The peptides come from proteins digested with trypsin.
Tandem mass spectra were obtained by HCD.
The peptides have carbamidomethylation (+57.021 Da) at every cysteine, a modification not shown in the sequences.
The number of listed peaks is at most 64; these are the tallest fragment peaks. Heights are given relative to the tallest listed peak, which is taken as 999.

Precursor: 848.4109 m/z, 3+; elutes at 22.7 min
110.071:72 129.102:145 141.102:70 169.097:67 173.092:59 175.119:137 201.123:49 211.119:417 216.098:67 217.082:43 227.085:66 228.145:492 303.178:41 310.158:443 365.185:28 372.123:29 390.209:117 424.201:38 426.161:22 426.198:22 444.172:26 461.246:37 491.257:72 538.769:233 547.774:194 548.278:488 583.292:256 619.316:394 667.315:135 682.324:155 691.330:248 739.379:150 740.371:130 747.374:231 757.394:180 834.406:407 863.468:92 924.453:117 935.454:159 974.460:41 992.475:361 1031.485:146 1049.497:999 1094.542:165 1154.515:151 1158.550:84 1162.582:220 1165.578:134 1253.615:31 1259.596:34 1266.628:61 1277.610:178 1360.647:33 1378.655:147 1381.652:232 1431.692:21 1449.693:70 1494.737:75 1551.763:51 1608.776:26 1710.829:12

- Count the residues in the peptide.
  24 amino acid residues.

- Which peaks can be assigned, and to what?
  y1 175.12, y2 303.18, y3 390.21, y4 491.26, y5 548.28, y6 619.32, y6++ 310.16, y7 747.37, y8 834.41, y9 935.45, y10 992.48, y11 1049.50, y12 1162.58, y13 1277.61, y14 1378.66, y15 1449.69, y22++ 1158.55, b2 228.15, b8 740.37, b9 1094.54, b9++ 547.77, b10 1165.58, b10++ 583.29, b11 1266.63, b12 1381.65, b12++ 691.33, b13 1494.74, b14 1551.76, b15 1608.78, y7-H2O++ 365.19, y10-H2O 974.46, y11-H2O 1031.49, y13-H2O 1259.60, y14-H2O 1360.65, y15-H2O 1431.69, b2-NH3 211.12, b9-H2O++ 538.77, b12-H2O++ 682.32, AT internal 173.09, SQ internal 216.10, TD internal 217.08, PPSGS internal 426.20

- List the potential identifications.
  ARPPSGSSK(bio)ATDLGGTSQAGTSQR
Confidence: good, 90%

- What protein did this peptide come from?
  Zinc finger CCCH-type antiviral protein 1 (ZC3HAV1, Q7Z2W4), residues 306 to 329.

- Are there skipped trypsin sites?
  No site was missed.

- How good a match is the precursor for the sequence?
  The deviation from the calculated m/z of 848.4137 is -3.4 ppm.